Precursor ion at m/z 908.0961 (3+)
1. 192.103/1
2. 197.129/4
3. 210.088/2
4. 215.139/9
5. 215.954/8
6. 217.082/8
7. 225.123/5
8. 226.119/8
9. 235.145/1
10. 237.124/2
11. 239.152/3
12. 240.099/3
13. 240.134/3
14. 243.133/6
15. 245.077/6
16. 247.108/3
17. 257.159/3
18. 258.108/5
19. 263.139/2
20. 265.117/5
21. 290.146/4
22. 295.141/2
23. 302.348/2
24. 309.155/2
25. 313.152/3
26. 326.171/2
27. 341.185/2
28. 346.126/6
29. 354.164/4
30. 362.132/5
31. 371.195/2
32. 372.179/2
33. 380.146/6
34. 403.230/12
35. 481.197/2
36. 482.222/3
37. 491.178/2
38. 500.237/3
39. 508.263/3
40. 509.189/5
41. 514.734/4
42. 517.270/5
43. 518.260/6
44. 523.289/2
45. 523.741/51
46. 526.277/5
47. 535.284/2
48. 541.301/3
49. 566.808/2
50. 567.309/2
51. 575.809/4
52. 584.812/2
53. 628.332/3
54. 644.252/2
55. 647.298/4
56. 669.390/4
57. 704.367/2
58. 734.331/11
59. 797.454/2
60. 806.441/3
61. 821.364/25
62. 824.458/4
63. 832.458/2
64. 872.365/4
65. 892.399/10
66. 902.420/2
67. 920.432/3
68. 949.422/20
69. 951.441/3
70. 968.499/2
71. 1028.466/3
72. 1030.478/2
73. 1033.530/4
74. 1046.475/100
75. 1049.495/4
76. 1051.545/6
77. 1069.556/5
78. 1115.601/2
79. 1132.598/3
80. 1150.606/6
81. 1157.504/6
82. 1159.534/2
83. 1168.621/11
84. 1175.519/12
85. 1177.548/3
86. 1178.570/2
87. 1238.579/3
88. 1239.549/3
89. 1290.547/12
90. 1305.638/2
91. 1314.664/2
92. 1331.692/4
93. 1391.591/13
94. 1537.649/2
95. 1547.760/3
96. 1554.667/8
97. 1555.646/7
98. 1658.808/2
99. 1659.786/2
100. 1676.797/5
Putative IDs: {"ELEQKPVGSTVYTDEPGASSEDLDR": 0.99}
PTMs: none | Elemental formula: C114H180N30O47 | Explained intensity: 83% | Bond coverage: 20 of 24 | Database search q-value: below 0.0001
Assignments:
1046.475: y10
523.741: y10++
821.364: y7
949.422: y9
1391.591: y13
1290.547: y12
1175.519: y11
403.230: y3
1168.621: b11
734.331: y6
892.399: y8
215.139: a2
217.082: internal-TD
1554.667: y14
226.119: internal-PGA
518.260: y4
1051.545: b10-H2O
243.133: b2
1157.504: y11-H2O
380.146: internal-YTD
1150.606: b11-H2O
346.126: internal-TDE
245.077: internal-DE
225.123: b2-H2O
509.189: internal-YTDE
1676.797: b15
1069.556: b10
526.277: b10-H2O++
258.108: internal-EQ
362.132: internal-YTD-H2O
265.117: internal-YT
824.458: b7
1331.692: b12
290.146: y2
575.809: b11-H2O++
647.298: y5
354.164: b3-H2O
197.129: internal-PV
514.734: y10-H2O++
500.237: b4
257.159: internal-QK
806.441: b7-H2O
1028.466: y10-H2O
628.332: b5
482.222: b4-H2O
240.099: internal-EQ-H2O
1547.760: b14
247.108: internal-YT-H2O
313.152: internal-PGAS
541.301: internal-PVGSTV
237.124: internal-YT-CO
372.179: b3
371.195: internal-LEQ
1537.649: y14-NH3
535.284: b10++
1659.786: b15-NH3
968.499: b9
263.139: internal-VY
1314.664: b12-NH3
1658.808: b15-H2O
902.420: precursor-NH3+++
584.812: b11++
235.145: internal-VY-CO

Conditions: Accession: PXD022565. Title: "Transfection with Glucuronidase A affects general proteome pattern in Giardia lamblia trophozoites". The sample was taken from Giardia duodenalis assemblage B. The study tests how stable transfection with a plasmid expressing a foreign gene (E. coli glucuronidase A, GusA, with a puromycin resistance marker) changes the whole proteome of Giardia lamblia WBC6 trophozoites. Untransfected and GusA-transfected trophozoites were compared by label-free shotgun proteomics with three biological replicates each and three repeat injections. Sample details: strain: WBC6; material: trophozoites; genotype: wild type (untransfected); medium: modified TYI-S-33. Protease used: trypsin. Fragmentation: HCD; instrument: Q Exactive HF.